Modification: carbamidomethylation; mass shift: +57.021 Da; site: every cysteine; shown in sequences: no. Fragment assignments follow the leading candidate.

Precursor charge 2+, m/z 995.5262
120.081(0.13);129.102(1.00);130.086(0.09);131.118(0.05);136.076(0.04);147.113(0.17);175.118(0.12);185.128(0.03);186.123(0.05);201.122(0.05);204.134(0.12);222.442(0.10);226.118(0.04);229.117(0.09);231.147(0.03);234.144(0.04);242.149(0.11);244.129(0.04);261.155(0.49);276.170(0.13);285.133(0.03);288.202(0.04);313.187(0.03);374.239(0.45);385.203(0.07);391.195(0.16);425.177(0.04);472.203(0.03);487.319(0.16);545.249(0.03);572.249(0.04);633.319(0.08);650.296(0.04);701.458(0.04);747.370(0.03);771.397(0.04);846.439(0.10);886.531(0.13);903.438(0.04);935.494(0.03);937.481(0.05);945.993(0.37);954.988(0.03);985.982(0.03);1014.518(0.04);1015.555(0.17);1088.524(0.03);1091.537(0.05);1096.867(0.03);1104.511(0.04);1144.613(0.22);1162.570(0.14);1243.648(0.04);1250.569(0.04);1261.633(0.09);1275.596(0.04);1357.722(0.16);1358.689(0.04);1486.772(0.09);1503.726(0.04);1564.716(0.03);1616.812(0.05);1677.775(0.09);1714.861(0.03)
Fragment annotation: 147.11 [y1 +K] | 204.13 [y2 +G] | 261.16 [y3 +G] | 374.24 [y4 +I] | 487.32 [y5 +I] | 701.46 [y7 +TL] | 886.53 [y9 +GQ] | 1144.61 [y11 +EE] | 1357.72 [y13 +NV] | 1486.77 [y14 +E] | 1714.86 [y16 +DL] | 276.17 [b2 +FK] | 391.20 [b3 +D] | 633.32 [b5 +LE] | 747.37 [b6 +N] | 846.44 [b7 +V] | 1104.51 [b9 +EE] | 1503.73 [b13] | 1616.81 [b14 +I] | 129.10 [y1-H2O] | 130.09 [y1-NH3] | 186.12 [y2-H2O] | 244.13 [y3-NH3] | 201.12 [internal-DL-CO] | 229.12 [internal-DL] | 472.20 [internal-DLEN] | 120.08 [imm(F)]
Sequences that fit:
1) FKDLENVEEGQTLIIGGK: 99%
Formula: C88H144N22O30
Error: -2.0 ppm
Backbone bonds with an ion: 13 of 17
Neutral mass: 1989.038 Da
Stretches of unproven order: F1-K2, G10-Q11, T12-L13

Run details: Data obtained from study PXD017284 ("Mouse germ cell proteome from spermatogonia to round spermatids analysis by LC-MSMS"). Sample source (organism): Mus musculus. Recorded for this sample: material: male germ cells; fraction: fraction 1. Proteolysis: trypsin. Fragmentation was carried out by HCD, with Q Exactive HF as the instrument.